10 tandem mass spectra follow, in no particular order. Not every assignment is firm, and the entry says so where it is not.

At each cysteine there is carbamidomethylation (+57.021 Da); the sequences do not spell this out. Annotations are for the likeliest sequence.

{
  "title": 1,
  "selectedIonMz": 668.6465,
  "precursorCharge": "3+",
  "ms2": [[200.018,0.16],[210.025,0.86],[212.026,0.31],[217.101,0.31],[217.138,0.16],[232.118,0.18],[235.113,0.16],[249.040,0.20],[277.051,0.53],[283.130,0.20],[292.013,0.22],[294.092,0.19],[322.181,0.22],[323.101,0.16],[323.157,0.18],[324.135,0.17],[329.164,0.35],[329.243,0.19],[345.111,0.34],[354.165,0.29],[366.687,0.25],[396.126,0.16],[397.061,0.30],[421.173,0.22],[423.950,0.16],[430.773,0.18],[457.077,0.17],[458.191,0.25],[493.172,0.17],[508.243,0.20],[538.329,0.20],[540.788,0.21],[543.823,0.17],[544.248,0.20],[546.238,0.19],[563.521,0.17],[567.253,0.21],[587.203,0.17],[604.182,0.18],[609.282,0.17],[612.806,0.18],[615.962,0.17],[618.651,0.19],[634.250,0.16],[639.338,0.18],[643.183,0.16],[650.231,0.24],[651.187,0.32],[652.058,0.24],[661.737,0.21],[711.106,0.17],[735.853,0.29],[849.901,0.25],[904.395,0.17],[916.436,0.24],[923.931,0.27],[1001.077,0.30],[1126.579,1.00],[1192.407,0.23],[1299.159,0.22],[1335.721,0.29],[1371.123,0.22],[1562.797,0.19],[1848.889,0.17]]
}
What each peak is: 1126.579 [y9], 849.901 [y14^2], 916.436 [y7], 650.231 [b6], 421.173 [b4]
Leading candidate: SAFDNDIDPLMCLHLDK - 0.90
Chemical formula: C86H134N22O29S2 | Precursor error: +2.4 ppm | Bonds covered: 5 of 16 | Measured neutral mass: 2002.918 Da | Residues the ladder does not order: S1-F3, N5-D6, I7-D8, P9-L10, M11-K17

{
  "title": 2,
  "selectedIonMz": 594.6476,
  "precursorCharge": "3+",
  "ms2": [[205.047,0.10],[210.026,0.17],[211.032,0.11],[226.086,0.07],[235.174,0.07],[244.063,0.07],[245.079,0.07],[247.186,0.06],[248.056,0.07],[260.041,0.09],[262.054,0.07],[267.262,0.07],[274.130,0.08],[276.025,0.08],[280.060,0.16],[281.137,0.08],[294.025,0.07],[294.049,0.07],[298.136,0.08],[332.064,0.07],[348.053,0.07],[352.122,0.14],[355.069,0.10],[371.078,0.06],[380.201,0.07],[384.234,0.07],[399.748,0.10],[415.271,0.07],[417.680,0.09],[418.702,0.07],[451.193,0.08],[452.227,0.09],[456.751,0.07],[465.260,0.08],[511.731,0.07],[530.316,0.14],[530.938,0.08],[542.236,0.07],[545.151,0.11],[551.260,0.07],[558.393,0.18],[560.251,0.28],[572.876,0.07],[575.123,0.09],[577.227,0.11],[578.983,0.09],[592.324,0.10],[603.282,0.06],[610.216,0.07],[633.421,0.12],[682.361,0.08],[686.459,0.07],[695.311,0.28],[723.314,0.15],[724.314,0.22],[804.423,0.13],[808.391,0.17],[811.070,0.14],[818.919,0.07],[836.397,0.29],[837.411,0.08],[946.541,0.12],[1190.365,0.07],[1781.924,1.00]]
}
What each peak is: 1781.924 [precursor], 836.397 [b6], 560.251 [b4], 723.314 [b5], 530.316 [y9^2], 946.541 [y8], 465.260 [y8-NH3^2], 686.459 [y6], 418.702 [b6^2], 542.236 [b4-H2O]
Leading candidate: [Gln->pyro-Glu]-QREYYLMEQLKGIK - 0.90
Chemical formula: C81H128N20O23S | Precursor error: +1.6 ppm | Bonds covered: 4 of 13 | Measured neutral mass: 1780.921 Da | Residues the ladder does not order: Q1-Y4, M7-E8, Q9-K14

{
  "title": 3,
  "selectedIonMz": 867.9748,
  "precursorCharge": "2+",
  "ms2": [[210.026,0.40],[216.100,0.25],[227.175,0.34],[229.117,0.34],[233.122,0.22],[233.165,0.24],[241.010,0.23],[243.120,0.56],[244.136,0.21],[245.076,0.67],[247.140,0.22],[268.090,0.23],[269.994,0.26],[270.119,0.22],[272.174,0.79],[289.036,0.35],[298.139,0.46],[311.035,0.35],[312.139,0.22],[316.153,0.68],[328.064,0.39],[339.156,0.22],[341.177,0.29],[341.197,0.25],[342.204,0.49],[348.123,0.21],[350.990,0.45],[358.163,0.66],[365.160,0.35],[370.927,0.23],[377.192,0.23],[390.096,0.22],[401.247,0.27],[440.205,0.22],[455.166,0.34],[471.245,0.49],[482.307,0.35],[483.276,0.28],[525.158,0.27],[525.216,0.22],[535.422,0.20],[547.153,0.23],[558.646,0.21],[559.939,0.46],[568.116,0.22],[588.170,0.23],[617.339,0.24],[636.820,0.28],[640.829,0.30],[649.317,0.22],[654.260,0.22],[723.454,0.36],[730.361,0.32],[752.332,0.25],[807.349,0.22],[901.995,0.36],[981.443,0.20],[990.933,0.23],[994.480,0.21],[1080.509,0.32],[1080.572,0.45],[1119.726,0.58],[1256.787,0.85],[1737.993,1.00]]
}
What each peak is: 272.174 [y2], 342.204 [b3], 471.245 [b4], 1080.572 [y9], 227.175 [b2]
Leading candidate: LLDEIAANVVYYVPR - 0.90
Chemical formula: C81H127N19O23 | Precursor error: -0.1 ppm | Bonds covered: 5 of 14 | Measured neutral mass: 1733.935 Da | Residues the ladder does not order: I5-A6, A7-V13, P14-R15

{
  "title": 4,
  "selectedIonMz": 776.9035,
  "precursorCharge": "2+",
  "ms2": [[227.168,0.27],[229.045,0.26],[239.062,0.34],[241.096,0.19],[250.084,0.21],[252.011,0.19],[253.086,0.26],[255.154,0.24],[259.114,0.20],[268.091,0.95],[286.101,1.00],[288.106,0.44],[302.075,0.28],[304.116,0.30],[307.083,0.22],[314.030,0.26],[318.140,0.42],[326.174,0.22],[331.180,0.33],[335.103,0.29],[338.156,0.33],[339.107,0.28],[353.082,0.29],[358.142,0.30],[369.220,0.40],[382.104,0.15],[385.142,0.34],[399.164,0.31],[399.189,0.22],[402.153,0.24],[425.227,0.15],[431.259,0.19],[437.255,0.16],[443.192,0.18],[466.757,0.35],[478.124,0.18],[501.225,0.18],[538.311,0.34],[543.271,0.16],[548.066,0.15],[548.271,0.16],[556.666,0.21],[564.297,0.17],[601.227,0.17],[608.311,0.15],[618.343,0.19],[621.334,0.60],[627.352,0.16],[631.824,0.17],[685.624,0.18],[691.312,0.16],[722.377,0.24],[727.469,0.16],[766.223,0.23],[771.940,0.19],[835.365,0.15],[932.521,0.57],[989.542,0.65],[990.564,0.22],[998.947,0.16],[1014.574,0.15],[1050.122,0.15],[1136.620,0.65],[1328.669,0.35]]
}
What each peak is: 286.101 [b3-H2O], 989.542 [y9], 1136.620 [y10], 621.334 [y5], 932.521 [y8], 466.757 [y8^2], 304.116 [b3], 722.377 [y6], 399.189 [b4-H2O]
Leading candidate: [Acetyl]-SSSIFGPLTGFLER - 0.90
Chemical formula: C71H109N17O22 | Precursor error: -0.6 ppm | Bonds covered: 6 of 13 | Measured neutral mass: 1551.792 Da | Residues the ladder does not order: S1-S3, P7-L8, G10-R14

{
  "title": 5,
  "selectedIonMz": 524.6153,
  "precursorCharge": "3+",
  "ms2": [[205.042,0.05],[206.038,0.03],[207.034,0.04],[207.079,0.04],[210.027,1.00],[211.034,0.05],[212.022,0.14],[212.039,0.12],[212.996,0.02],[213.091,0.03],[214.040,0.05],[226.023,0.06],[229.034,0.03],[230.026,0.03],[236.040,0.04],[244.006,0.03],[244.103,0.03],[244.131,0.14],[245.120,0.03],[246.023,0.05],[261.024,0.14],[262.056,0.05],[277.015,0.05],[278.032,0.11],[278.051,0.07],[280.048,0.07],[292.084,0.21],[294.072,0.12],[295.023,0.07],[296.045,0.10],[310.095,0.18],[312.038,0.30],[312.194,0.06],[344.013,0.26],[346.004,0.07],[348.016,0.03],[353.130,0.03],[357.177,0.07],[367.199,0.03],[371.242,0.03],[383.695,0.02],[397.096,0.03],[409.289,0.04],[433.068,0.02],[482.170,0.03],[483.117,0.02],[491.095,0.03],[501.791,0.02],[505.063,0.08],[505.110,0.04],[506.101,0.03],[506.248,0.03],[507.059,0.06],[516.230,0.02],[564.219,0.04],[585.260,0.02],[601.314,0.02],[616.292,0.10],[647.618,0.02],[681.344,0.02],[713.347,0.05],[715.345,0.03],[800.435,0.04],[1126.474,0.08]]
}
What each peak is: 616.292 [y5], 357.177 [y6^2], 713.347 [y6]
Leading candidate: IKIDELFPPNEEK - 0.60
Measured neutral mass: 1570.824 Da

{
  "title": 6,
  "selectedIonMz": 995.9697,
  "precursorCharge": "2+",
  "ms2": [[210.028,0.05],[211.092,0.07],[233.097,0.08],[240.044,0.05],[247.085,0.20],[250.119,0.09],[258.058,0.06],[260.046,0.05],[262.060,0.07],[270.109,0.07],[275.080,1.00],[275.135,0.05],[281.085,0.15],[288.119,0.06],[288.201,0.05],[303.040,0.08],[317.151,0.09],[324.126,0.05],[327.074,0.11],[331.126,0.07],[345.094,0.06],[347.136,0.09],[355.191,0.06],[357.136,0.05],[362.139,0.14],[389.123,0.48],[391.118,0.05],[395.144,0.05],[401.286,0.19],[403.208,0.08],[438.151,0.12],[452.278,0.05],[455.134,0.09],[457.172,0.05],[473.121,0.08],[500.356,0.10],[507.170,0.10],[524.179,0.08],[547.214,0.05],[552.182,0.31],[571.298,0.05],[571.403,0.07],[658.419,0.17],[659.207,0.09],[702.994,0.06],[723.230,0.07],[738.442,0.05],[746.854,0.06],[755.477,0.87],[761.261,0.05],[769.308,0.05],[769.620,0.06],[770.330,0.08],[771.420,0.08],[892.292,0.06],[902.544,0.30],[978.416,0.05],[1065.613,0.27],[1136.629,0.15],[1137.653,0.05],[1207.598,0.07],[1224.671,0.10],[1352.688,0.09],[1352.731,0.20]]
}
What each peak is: 275.080 [b2], 755.477 [y7], 389.123 [b3], 552.182 [b4], 902.544 [y8], 1065.613 [y9], 247.085 [a2], 1352.731 [y12], 401.286 [y3], 658.419 [y6], 1136.629 [y10], 500.356 [y4], 270.109 [int ESA-H2O], 571.403 [y5], 288.119 [int ESA], 258.058 [b2-NH3], 288.201 [y2], 738.442 [y7-NH3]
Leading candidate: NCNYSESAYFPSAVILR - 0.99
Chemical formula: C88H131N23O28S | Precursor error: -0.3 ppm | Bonds covered: 13 of 16 | Measured neutral mass: 1989.925 Da | Residues the ladder does not order: N1-C2, E6-S7, L16-R17

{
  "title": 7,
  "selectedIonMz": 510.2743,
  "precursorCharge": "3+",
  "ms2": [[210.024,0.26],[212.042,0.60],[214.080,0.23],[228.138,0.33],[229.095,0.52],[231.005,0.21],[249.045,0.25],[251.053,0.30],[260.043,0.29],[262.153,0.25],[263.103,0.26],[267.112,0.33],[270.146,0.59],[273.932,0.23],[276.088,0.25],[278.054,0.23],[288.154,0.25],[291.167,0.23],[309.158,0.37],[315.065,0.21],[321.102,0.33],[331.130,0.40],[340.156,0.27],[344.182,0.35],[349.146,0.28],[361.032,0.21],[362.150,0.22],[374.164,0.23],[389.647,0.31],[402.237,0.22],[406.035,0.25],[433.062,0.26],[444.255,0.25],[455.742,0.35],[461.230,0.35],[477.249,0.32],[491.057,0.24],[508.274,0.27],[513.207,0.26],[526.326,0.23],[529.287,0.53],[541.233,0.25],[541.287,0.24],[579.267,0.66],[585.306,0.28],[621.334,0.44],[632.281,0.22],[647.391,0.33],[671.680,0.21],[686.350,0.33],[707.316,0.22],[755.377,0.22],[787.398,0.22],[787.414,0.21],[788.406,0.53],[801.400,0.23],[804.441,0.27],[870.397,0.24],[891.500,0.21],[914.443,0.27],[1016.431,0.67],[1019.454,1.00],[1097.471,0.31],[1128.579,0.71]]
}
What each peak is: 1128.579 [y10], 270.146 [b3-H2O], 621.334 [y11^2], 686.350 [y6], 585.306 [y5], 262.153 [y2], 288.154 [b3], 787.398 [y7]
Leading candidate: SSILNNITTSHVSR - 0.90
Chemical formula: C63H109N21O23 | Precursor error: +0.4 ppm | Bonds covered: 6 of 13 | Measured neutral mass: 1527.801 Da | Residues the ladder does not order: S1-I3, N5-I7, S10-V12, S13-R14

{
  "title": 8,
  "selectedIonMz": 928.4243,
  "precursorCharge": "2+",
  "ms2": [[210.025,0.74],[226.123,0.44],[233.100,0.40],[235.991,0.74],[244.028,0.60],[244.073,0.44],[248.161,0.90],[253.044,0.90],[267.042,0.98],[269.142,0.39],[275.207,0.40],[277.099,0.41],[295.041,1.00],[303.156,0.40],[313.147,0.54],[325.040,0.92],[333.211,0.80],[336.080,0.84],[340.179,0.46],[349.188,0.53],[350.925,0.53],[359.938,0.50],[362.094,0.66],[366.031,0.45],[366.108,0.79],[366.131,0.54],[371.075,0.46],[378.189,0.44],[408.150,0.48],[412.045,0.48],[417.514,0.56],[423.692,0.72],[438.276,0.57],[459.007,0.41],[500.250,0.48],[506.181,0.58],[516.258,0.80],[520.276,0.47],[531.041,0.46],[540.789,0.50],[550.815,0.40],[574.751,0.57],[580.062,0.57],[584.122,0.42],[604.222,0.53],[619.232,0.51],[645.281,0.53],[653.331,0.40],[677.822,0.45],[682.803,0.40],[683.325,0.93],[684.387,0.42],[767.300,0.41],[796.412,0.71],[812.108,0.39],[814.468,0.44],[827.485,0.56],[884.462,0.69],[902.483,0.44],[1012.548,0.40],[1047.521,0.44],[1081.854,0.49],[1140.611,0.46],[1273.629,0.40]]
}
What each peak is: 683.325 [y6], 248.161 [y2], 796.412 [y7], 520.276 [y5], 244.073 [b2-H2O], 1273.629 [y11]
Leading candidate: CTYGTGCFLLYNTGTK - 0.90
Chemical formula: C81H122N20O26S2 | Precursor error: +3.2 ppm | Bonds covered: 5 of 15 | Measured neutral mass: 1854.834 Da | Residues the ladder does not order: C1-T5, G6-L9, N12-G14, T15-K16

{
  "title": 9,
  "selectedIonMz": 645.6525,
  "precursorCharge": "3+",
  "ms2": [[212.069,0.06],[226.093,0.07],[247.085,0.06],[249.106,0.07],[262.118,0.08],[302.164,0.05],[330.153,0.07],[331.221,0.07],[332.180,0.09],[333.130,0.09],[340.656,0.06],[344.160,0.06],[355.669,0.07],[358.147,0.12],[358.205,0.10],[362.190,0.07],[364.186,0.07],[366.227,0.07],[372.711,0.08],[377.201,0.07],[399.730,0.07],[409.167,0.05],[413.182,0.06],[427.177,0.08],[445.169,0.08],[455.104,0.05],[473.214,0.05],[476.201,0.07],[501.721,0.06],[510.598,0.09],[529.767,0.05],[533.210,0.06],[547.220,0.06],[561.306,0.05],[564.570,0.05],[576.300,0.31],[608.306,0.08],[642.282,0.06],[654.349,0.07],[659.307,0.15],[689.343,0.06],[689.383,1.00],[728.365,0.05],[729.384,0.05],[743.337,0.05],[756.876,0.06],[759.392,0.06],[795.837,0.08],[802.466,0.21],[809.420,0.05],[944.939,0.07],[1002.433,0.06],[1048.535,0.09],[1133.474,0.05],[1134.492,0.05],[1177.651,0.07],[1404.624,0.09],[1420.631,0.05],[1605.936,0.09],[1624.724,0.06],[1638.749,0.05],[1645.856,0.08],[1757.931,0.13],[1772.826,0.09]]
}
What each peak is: 689.383 [y6], 576.300 [y5], 802.466 [y7], 659.307 [b6], 1048.535 [y9], 445.169 [int SDNQ], 377.201 [y3], 1002.433 [b9], 642.282 [b6-NH3], 1133.474 [b10]
Leading candidate: ITSDNQLDDMILQATEK - 0.90
Chemical formula: C80H135N21O32S | Precursor error: +2.8 ppm | Bonds covered: 7 of 16 | Measured neutral mass: 1933.936 Da | Residues the ladder does not order: I1-Q6, L7-D8, Q13-A14, T15-K17

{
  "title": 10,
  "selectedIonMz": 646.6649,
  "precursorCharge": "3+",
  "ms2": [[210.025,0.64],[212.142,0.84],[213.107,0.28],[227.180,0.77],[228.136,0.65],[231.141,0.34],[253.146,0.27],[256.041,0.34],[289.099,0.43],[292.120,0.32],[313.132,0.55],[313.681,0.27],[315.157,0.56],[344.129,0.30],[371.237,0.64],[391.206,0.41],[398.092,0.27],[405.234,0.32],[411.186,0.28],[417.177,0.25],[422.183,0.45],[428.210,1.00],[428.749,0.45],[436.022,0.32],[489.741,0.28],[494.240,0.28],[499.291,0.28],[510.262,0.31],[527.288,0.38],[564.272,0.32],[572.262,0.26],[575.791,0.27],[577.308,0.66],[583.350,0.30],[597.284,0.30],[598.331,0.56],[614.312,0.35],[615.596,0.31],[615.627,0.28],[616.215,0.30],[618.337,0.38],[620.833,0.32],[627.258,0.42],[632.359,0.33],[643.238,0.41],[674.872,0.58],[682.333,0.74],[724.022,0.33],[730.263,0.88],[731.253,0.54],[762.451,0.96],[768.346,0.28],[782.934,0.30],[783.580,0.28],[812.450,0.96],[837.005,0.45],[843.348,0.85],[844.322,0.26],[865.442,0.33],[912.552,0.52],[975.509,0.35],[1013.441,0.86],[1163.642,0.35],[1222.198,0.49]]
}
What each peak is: 812.450 [b7], 730.263 [y6], 1013.441 [y9], 843.348 [y7], 682.333 [b6-NH3], 422.183 [y7^2], 643.238 [y5]
Leading candidate: EKIVDNIIGLLSNDEEH - 0.90
Chemical formula: C83H136N22O31 | Precursor error: -0.7 ppm | Bonds covered: 5 of 16 | Measured neutral mass: 1936.973 Da | Residues the ladder does not order: E1-I7, G9-L10, N13-H17

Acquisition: The sample was prepared from Saccharomyces cerevisiae. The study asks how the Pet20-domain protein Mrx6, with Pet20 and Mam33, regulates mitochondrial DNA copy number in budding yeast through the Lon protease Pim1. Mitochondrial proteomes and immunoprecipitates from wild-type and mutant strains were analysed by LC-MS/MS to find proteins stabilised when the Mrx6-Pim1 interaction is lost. The digesting enzyme was trypsin. Instrument = impact II. Note that fragments of known charge are reported as if singly charged.